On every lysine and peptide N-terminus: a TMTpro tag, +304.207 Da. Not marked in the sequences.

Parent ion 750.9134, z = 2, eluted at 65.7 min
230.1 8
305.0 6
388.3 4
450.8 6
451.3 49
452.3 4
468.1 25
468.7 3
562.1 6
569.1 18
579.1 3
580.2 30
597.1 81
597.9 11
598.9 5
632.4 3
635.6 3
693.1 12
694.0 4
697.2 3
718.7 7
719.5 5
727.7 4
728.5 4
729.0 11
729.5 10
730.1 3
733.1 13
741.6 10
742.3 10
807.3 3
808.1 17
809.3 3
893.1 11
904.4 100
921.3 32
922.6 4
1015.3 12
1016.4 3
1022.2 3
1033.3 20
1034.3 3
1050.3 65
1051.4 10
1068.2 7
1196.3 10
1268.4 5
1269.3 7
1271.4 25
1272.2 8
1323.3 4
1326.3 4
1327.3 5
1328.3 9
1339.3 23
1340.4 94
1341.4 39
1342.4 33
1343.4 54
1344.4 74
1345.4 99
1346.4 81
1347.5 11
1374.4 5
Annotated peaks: 451.3 = y1 +K | 580.2 = y2 +E | 693.1 = y3 +I | 807.3 = y4 +N | 904.4 = y5 +P | 468.1 = b1 +M[+31.9898] | 597.1 = b2 +E | 808.1 = b4 +PN | 921.3 = b5 +I | 1050.3 = b6 +E | 1015.3 = y6-H2O | 579.1 = b2-H2O | 569.1 = a2 | 1022.2 = a6 | 1033.3 = b6-NH3 or y6 | 741.6 = precursor-H2O++ | 452.3 = y1 isotope | 597.9 = b2 isotope | 694.0 = y3 isotope | 809.3 = b4 isotope | 1051.4 = b6 isotope
Shortlist:
  M[+31.9898]EPNIEK, highly likely
Calculated monoisotopic mass: 1499.8151 Da | Precursor mass error: -1.9 ppm | Backbone bonds with an ion: 6 of 6 | Precursor neutral mass: 1499.812 Da | Order not shown by the fragments: none

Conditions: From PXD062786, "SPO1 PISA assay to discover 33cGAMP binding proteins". organism=Bacillus phage SPO1. Sample conditions: material: phage-infected cell lysate; extract: soluble protein after heat treatment (PISA); multiplexed conditions: buffer control, 3′3′-cGAMP 200 µM, 3′3′-cGG 200 µM; heat gradient 48–58 °C. The digest was prepared with trypsin. Mass spectrometer Orbitrap Eclipse, fragmentation CID. Fragments were measured at unit resolution, so match them within 0.5 m/z.